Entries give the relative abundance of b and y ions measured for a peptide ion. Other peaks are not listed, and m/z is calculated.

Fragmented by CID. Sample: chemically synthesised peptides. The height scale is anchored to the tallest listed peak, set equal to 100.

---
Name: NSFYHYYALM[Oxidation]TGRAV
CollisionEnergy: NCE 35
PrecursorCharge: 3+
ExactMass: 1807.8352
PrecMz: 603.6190
mz: [189.12, 202.08, 252.15, 325.14, 325.67, 345.22, 349.15, 382.21, 402.25, 406.67, 417.73, 488.20, 499.26, 503.29, 512.21, 523.72, 580.26, 580.79, 649.27, 649.32, 650.33, 653.78, 704.31, 730.85, 732.82, 763.41, 804.39, 810.87, 812.34, 834.45, 846.39, 847.90, 975.40, 997.51, 1046.44, 1159.52, 1160.58, 1306.56]
intensity: [2, 7, 2, 1, 25, 3, 12, 27, 49, 1, 8, 9, 3, 100, 2, 17, 43, 42, 8, 8, 80, 49, 39, 39, 3, 11, 78, 22, 8, 8, 49, 15, 16, 1, 50, 18, 15, 1]
annotation: ["y2", "b2", "y5^2", "b5^2", "y6^2", "y3", "b3", "y7^2", "y4", "b6^2", "y8^2", "b7^2", "y9^2", "y5", "b4", "b8^2", "b9^2", "y10^2", "b5", "y11^2", "y6", "b10^2", "b11^2", "y12^2", "b12^2", "y7", "y13^2", "b13^2", "b6", "y8", "b14^2", "y14^2", "b7", "y9", "b8", "b9", "y10", "b10"]

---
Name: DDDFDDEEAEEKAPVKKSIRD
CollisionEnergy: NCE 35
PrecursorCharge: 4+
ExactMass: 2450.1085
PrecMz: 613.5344
mz: [202.12, 231.06, 245.63, 282.51, 290.15, 309.68, 314.86, 346.09, 373.73, 381.24, 403.23, 424.25, 467.27, 471.79, 490.26, 493.16, 507.31, 533.96, 571.36, 618.36, 635.88, 653.66, 654.63, 683.64, 700.40, 719.76, 721.33, 723.21, 735.92, 746.45, 755.28, 773.36, 779.37, 800.44, 845.52, 852.25, 853.34, 864.96, 917.39, 922.47, 942.57, 979.99, 981.30, 981.43, 1013.61, 1052.33, 1053.52, 1081.49, 1141.71, 1181.38, 1310.42, 1509.55, 1705.67]
intensity: [1, 10, 1, 1, 1, 1, 1, 13, 1, 1, 1, 1, 1, 1, 2, 4, 2, 3, 5, 1, 1, 42, 100, 1, 2, 1, 1, 1, 7, 1, 1, 1, 3, 2, 1, 1, 1, 1, 1, 1, 1, 1, 1, 1, 1, 1, 1, 1, 1, 1, 1, 1, 1]
annotation: ["y3^2", "b2", "y4^2", "y7^3", "y2", "y5^2", "y8^3", "b3", "y6^2", "y10^3", "y3", "y11^3", "y12^3", "y8^2", "y4", "b4", "y9^2", "y14^3", "y10^2", "y5", "y11^2", "y17^3", "b17^3", "b18^3", "y12^2", "b12^2", "b19^3", "b6", "y13^2", "y6", "b13^2", "b20^3", "y20^3", "y14^2", "y7", "b7", "b15^2", "y15^2", "b16^2", "y16^2", "y8", "y17^2", "b8", "b17^2", "y9", "b9", "y18^2", "b19^2", "y10", "b10", "b11", "b13", "b15"]

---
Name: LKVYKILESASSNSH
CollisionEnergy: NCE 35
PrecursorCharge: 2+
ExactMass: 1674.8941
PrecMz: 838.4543
mz: [242.19, 243.11, 341.25, 345.15, 357.15, 444.18, 466.21, 494.32, 504.32, 531.22, 573.35, 586.80, 602.25, 616.87, 632.41, 660.38, 668.33, 689.28, 717.86, 745.50, 760.92, 781.91, 818.33, 858.58, 931.41, 987.62, 1044.50, 1074.66, 1145.69, 1172.59, 1232.72, 1319.76, 1335.65, 1433.80, 1434.72, 1520.83]
intensity: [4, 3, 13, 1, 5, 13, 1, 1, 27, 35, 1, 4, 24, 1, 27, 6, 9, 98, 44, 58, 13, 16, 61, 40, 100, 83, 94, 28, 42, 36, 22, 10, 43, 13, 24, 29]
annotation: ["b2", "y2", "b3", "y7^2", "y3", "y4", "y9^2", "b8^2", "b4", "y5", "b10^2", "y11^2", "y6", "b11^2", "b5", "b12^2", "y12^2", "y7", "y13^2", "b6", "b14^2", "y14^2", "y8", "b7", "y9", "b8", "y10", "b9", "b10", "y11", "b11", "b12", "y12", "b13", "y13", "b14"]

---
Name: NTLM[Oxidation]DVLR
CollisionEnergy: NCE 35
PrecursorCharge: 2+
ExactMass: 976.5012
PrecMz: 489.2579
mz: [175.12, 216.10, 288.20, 325.17, 329.18, 381.71, 387.27, 432.24, 476.22, 502.30, 591.24, 649.33, 690.31, 762.42, 803.40, 863.47]
intensity: [26, 26, 100, 5, 16, 15, 42, 37, 9, 16, 7, 50, 7, 67, 11, 5]
annotation: ["y1", "b2", "y2", "y5^2", "b3", "y6^2", "y3", "y7^2", "b4", "y4", "b5", "y5", "b6", "y6", "b7", "y7"]

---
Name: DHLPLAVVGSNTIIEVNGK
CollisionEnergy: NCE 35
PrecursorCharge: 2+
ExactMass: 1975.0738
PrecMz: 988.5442
mz: [318.18, 366.18, 417.25, 451.76, 463.23, 494.28, 495.27, 546.29, 552.30, 566.30, 576.31, 602.82, 615.84, 647.35, 659.36, 659.37, 665.37, 715.90, 746.42, 772.46, 780.43, 805.96, 829.96, 845.49, 873.50, 902.51, 915.49, 931.03, 1074.58, 1103.58, 1131.60, 1204.63, 1230.67, 1317.72, 1329.74, 1400.77, 1430.80, 1513.86, 1559.84, 1610.91, 1658.91, 1724.00, 1772.95, 1829.98]
intensity: [6, 34, 6, 1, 1, 2, 1, 9, 1, 1, 11, 2, 1, 20, 16, 16, 1, 9, 33, 4, 2, 11, 1, 44, 5, 10, 4, 17, 16, 5, 66, 3, 52, 11, 31, 13, 17, 3, 8, 100, 12, 5, 2, 1]
annotation: ["y3", "b3", "y4", "b9^2", "b4", "y9^2", "b10^2", "y5", "b11^2", "y11^2", "b5", "b12^2", "y12^2", "b6", "b13^2", "y6", "y13^2", "b14^2", "b7", "y7", "b15^2", "y16^2", "b16^2", "b8", "y8", "b9", "b18^2", "y18^2", "y10", "b11", "y11", "b12", "y12", "b13", "y13", "y14", "b14", "y15", "b15", "y16", "b16", "y17", "b17", "b18"]

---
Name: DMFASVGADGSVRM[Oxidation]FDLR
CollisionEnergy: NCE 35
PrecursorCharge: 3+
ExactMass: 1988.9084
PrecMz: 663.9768
mz: [247.07, 288.20, 349.17, 394.14, 403.23, 427.22, 465.18, 476.76, 520.27, 548.78, 550.30, 552.21, 606.30, 641.81, 647.30, 651.28, 670.32, 697.33, 708.30, 719.86, 720.82, 763.38, 779.34, 794.35, 798.89, 851.86, 853.43, 872.43, 894.37, 908.41, 937.95, 951.39, 952.50, 1038.42, 1039.54, 1096.56, 1137.49, 1293.59, 1440.62]
intensity: [10, 16, 4, 11, 2, 2, 13, 5, 2, 6, 7, 6, 9, 18, 8, 18, 7, 1, 2, 27, 4, 57, 3, 1, 65, 4, 2, 100, 2, 1, 2, 1, 1, 1, 1, 1, 1, 1, 1]
annotation: ["b2", "y2", "y5^2", "b3", "y3", "y6^2", "b4", "y7^2", "y8^2", "y9^2", "y4", "b5", "y10^2", "y11^2", "b13^2", "b6", "y12^2", "y5", "b7", "y13^2", "b14^2", "y14^2", "b8", "b15^2", "y15^2", "b16^2", "y6", "y16^2", "b9", "b17^2", "y17^2", "b10", "y7", "b11", "y8", "y9", "b12", "b13", "b14"]

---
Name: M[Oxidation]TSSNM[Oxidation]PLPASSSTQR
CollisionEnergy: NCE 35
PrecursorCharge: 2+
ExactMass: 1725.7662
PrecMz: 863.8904
mz: [249.09, 303.18, 336.12, 404.23, 417.21, 423.15, 473.75, 491.26, 522.28, 537.20, 578.29, 595.80, 652.82, 665.32, 684.23, 696.33, 736.36, 739.85, 781.29, 790.37, 833.41, 894.37, 946.50, 991.42, 1043.55, 1062.46, 1149.49, 1190.58, 1236.52, 1304.63, 1323.56, 1391.66, 1424.60, 1478.69, 1552.66, 1579.74]
intensity: [1, 1, 1, 2, 1, 1, 1, 5, 1, 2, 9, 1, 1, 21, 12, 1, 2, 11, 2, 2, 100, 17, 2, 1, 58, 8, 3, 9, 2, 4, 1, 6, 1, 2, 2, 1]
annotation: ["b2", "y2", "b3", "y3", "y8^2", "b4", "y9^2", "y4", "y10^2", "b5", "y5", "y11^2", "y12^2", "y6", "b6", "y13^2", "y7", "y14^2", "b7", "y15^2", "y8", "b8", "y9", "b9", "y10", "b10", "b11", "y11", "b12", "y12", "b13", "y13", "b14", "y14", "b15", "y15"]

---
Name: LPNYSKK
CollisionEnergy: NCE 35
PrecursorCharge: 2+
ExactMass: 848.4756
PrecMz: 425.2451
mz: [147.11, 211.14, 263.16, 275.21, 320.18, 325.19, 352.19, 362.24, 368.70, 488.25, 525.30, 575.28, 639.35, 703.38, 736.40]
intensity: [70, 2, 2, 41, 1, 2, 99, 7, 7, 1, 1, 100, 2, 92, 1]
annotation: ["y1", "b2", "y4^2", "y2", "y5^2", "b3", "b6^2", "y3", "y6^2", "b4", "y4", "b5", "y5", "b6", "y6"]

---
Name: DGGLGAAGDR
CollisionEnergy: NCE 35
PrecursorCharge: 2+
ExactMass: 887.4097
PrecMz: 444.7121
mz: [173.06, 175.12, 230.08, 245.12, 273.64, 290.15, 330.18, 343.16, 347.17, 358.69, 387.20, 400.18, 418.20, 471.22, 489.24, 542.26, 546.26, 599.28, 659.35, 714.31, 716.37, 773.39]
intensity: [2, 1, 20, 1, 1, 2, 3, 39, 21, 6, 1, 6, 34, 15, 15, 12, 100, 1, 5, 1, 2, 1]
annotation: ["b2", "y1", "b3", "y5^2", "y6^2", "y2", "y7^2", "b4", "y3", "y8^2", "y9^2", "b5", "y4", "b6", "y5", "b7", "y6", "b8", "y7", "b9", "y8", "y9"]

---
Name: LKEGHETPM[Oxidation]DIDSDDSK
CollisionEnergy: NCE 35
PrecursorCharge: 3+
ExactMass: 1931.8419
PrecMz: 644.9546
mz: [186.12, 234.14, 242.19, 276.12, 283.16, 347.68, 349.17, 371.23, 390.17, 398.20, 428.25, 446.73, 464.20, 520.25, 521.21, 551.23, 565.31, 569.73, 577.76, 620.26, 634.30, 666.26, 684.78, 691.82, 694.35, 735.33, 753.31, 779.34, 781.82, 792.85, 795.40, 846.34, 850.36, 892.45, 893.88, 894.37, 910.39, 1039.49, 1041.40, 1138.46, 1154.51, 1239.50, 1267.60, 1368.55, 1382.63, 1562.63]
intensity: [1, 25, 8, 1, 1, 2, 10, 4, 1, 5, 1, 2, 3, 14, 2, 25, 13, 100, 38, 23, 36, 48, 2, 26, 13, 2, 10, 20, 8, 13, 41, 58, 92, 1, 3, 27, 6, 2, 3, 8, 3, 2, 1, 1, 1, 1]
annotation: ["b3^2", "y2", "b2", "y5^2", "b5^2", "b6^2", "y3", "b3", "y7^2", "b7^2", "b4", "b8^2", "y4", "b9^2", "y9^2", "y5", "b5", "y10^2", "b10^2", "y11^2", "b11^2", "y6", "y12^2", "b12^2", "b6", "b13^2", "y13^2", "y7", "y14^2", "b14^2", "b7", "y15^2", "b15^2", "b8", "b16^2", "y8", "y16^2", "b9", "y9", "y10", "b10", "y11", "b11", "y12", "b12", "y14"]